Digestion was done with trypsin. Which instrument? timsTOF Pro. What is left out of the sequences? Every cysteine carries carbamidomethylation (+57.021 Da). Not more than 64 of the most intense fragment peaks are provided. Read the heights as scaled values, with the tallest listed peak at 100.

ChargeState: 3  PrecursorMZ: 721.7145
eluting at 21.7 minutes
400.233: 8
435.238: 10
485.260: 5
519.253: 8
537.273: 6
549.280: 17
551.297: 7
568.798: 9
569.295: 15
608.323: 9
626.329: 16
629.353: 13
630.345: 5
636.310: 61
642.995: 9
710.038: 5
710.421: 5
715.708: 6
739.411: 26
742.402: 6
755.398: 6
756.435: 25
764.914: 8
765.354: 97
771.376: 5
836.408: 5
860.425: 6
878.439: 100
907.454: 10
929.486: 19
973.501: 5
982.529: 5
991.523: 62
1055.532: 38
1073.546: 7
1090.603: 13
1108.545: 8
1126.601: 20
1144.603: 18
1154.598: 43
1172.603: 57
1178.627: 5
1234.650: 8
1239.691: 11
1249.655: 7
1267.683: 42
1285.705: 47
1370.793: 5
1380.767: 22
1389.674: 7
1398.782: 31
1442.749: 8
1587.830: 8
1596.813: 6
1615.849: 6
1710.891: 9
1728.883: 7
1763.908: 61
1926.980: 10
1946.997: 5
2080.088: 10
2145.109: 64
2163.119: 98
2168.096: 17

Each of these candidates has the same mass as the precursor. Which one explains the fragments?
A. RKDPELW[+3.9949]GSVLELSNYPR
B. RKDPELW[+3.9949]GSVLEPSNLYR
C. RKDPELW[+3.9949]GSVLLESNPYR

C fits best.

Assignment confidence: 90%
What each peak is: b3 at 400.233, y3 at 435.238, b9++ at 537.273, y4 at 549.280, b5-H2O at 608.323, b5 at 626.329, y5 at 636.310, p-H2O+++ at 715.708, b6 at 739.411, b13-H2O++ at 755.398, y6 at 765.354, y7-H2O at 860.425, y7 at 878.439, b7 at 929.486, y8-H2O at 973.501, y8 at 991.523, b9-H2O at 1055.532, b9 at 1073.546, y9 at 1090.603, b10-H2O at 1154.598, b10 at 1172.603, y11 at 1234.650, b11-H2O at 1267.683, b11 at 1285.705, a12 at 1370.793, b12-H2O at 1380.767, b12 at 1398.782, b15-H2O at 1710.891, b15 at 1728.883, y15 at 1763.908, p at 2163.119